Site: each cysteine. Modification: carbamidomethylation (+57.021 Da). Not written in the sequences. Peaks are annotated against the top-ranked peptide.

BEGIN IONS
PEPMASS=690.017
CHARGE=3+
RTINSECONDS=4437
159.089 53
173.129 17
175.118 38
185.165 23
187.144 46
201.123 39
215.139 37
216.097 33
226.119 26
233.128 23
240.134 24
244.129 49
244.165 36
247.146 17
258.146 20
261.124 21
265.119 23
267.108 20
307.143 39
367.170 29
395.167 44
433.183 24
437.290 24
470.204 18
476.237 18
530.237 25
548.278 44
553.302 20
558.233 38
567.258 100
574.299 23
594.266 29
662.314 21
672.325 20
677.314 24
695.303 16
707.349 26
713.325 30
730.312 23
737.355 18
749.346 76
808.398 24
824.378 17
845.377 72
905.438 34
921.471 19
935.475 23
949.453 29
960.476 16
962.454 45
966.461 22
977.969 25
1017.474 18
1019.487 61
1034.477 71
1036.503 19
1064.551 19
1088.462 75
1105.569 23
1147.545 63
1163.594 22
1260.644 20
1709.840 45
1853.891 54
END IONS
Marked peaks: 749.346 [y6], 1034.477 [y9], 1147.545 [y10], 1853.891 [y17], 159.089 [Imm-W], 244.129 [internal-GVS], 187.144 [a2], 1709.840 [y15], 201.123 [y2-NH3], 215.139 [b2], 905.438 [y8], 226.119 [internal-GVS-H2O], 977.969 [y18^2+], 808.398 [b8], 1163.594 [b11], 662.314 [y5], 1260.644 [y11], 921.471 [b9], 476.237 [y4]
Peptide call: ITSGPQSHILEGVSWEEAK (confidence 0.99)
Modifications: none
Formula: C91H142N24O31
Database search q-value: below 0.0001
Measured neutral mass: 2067.029 Da
Order taken from the database: S3-G4, P5-H8, G12-V13, E16-K19

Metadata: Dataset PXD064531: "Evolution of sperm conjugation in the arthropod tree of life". The peptides result from digestion with trypsin. The instrument in this experiment was Orbitrap Fusion Lumos.